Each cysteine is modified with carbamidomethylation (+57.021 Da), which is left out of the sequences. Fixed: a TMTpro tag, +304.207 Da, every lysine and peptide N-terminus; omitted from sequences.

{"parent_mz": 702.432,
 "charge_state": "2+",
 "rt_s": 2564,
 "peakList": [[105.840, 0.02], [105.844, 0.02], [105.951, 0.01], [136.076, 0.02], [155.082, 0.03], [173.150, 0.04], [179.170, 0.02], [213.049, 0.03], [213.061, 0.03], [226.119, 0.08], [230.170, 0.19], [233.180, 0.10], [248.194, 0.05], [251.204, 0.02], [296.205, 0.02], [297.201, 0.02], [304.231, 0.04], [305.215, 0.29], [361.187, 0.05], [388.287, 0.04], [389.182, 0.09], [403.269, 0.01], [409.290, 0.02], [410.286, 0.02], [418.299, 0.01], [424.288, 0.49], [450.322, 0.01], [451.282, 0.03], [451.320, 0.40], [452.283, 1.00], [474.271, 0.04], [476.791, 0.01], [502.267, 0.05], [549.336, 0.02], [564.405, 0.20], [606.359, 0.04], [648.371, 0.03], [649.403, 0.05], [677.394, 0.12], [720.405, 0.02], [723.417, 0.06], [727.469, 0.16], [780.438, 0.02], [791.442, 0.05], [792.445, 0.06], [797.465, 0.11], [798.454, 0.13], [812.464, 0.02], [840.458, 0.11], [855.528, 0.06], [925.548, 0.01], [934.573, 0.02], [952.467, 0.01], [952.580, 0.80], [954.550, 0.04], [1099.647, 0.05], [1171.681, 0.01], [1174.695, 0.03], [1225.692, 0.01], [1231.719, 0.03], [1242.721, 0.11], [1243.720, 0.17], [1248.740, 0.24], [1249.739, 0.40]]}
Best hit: FPGAYLK
Probability: 0.99
Mods: only the fixed ones | Share of listed intensity explained: 62% | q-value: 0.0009 | Source protein: Isoleucine--tRNA ligase, cytoplasmic (IARS1, P41252) | Residues: 279-285 | Taxon: Homo sapiens | Measured neutral mass: 1402.849 Da | Order not shown by the fragments: none
Ion assignments:
* 136.076 = Imm-Y
* 155.082 = int PG
* 226.119 = int PGA
* 305.215 = tag ion
* 389.182 = int PGAY
* 424.288 = a1
* 451.320 = y1
* 452.283 = b1
* 476.791 = y6(2+)
* 502.267 = int PGAYL
* 549.336 = b2
* 564.405 = y2
* 606.359 = b3
* 649.403 = a4
* 677.394 = b4
* 727.469 = y3
* 812.464 = a5
* 840.458 = b5
* 855.528 = y5
* 952.580 = y6

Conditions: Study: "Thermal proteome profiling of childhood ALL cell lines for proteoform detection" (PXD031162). Sample organism: Homo sapiens. Conditions of this sample: material: cells; health: childhood B cell precursor acute lymphoblastic leukemia; extract: soluble protein after heat treatment; fraction: 56. Digestion of the proteins employed trypsin. Instrument = Q Exactive HF; fragmentation = HCD.